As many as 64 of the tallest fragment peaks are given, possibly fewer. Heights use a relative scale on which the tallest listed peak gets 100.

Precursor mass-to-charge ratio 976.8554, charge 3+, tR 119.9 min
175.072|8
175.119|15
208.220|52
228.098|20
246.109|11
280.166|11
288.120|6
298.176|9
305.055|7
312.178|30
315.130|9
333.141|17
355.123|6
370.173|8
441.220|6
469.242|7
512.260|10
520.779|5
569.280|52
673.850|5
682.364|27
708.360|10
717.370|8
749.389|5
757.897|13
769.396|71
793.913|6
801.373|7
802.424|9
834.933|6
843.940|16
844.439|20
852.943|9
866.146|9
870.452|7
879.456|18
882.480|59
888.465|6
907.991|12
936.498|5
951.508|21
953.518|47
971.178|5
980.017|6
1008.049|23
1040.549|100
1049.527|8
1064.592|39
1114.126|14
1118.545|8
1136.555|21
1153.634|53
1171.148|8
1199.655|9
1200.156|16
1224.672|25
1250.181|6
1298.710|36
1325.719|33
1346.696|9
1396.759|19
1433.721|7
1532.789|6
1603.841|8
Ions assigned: nothing assigned
Proposed peptide: no peptide assigned

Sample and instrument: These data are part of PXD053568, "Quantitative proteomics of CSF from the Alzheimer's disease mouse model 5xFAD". The analysed material came from Mus musculus. Sample details: material: cerebrospinal fluid. Digestion was done with trypsin. The fragmentation method was HCD, and the measurements were made on Q Exactive HF.